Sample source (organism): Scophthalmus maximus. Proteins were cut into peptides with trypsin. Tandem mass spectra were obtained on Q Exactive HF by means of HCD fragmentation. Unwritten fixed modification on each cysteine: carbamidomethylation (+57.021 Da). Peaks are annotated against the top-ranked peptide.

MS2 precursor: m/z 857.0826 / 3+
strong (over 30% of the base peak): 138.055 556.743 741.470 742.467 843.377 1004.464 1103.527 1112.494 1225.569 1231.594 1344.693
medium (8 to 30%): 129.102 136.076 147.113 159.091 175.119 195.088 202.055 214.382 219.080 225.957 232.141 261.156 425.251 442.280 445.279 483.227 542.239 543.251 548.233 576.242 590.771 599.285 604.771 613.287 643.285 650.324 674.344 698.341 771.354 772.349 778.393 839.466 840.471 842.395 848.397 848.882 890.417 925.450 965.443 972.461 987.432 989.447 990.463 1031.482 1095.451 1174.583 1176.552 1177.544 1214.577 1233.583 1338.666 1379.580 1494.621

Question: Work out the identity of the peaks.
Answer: {"y1": 147.113, "y2": 261.156, "y4": 445.279, "y6": 674.344, "y8": 890.417, "y9": 1004.464, "y10": 1103.527, "y11": 1174.583, "y12": 1231.594, "y13": 1344.693, "b2": 195.088, "b6": 650.324, "b9": 965.443, "b9++": 483.227, "b10": 1112.494, "b10++": 556.743, "b11": 1225.569, "b11++": 613.287, "b12": 1338.666, "b13++": 698.341, "y1-H2O": 129.102, "y9-NH3": 987.432, "y12-NH3": 1214.577, "b10-NH3": 1095.451, "b10-NH3++": 548.233, "b11-NH3++": 604.771}

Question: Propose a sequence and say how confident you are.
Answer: {"GHLDNISNNM(+15.99)LIGAVNSENDAINK": "secure, 99%"}

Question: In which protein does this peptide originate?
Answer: Aconitate hydratase, mitochondrial (SMAX5B_020265, A0A2U9CL86), residues 610 to 633 (other genes whose proteins hold it: 2).

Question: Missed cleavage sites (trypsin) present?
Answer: No, none.

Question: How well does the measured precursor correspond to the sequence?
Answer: Calculation gives m/z 857.0819, hence an error of +0.8 ppm.

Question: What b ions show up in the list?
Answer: b2, b6, b9, b10, b11, b12 and b13.